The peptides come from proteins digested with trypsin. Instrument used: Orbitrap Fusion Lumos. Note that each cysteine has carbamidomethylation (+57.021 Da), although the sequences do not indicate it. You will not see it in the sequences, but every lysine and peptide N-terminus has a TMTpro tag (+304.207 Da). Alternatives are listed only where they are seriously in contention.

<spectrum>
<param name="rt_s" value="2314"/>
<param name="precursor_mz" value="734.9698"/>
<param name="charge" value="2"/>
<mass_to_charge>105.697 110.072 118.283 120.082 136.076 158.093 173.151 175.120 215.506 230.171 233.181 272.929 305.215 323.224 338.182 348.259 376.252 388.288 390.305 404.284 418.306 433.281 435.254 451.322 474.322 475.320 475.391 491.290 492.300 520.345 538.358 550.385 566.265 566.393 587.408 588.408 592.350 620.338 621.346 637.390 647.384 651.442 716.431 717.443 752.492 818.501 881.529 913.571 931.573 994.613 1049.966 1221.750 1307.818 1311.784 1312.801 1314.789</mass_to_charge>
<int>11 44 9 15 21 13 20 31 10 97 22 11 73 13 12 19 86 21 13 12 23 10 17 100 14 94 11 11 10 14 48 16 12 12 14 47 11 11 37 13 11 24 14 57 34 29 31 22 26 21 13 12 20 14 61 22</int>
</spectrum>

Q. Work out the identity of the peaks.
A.
305.215,tag ion
348.259,a1
376.252,b1
451.322,y1
475.320,b2
520.345,y2-H2O
538.358,y2
588.408,b3
651.442,y3
717.443,b4
752.492,y4
818.501,b5
881.529,y5
913.571,b6-H2O
931.573,b6
994.613,y6

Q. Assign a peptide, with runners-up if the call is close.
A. {"AVIETLSK": 0.99}

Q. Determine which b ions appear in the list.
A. b1, b2, b3, b4, b5 and b6.

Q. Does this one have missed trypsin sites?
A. No.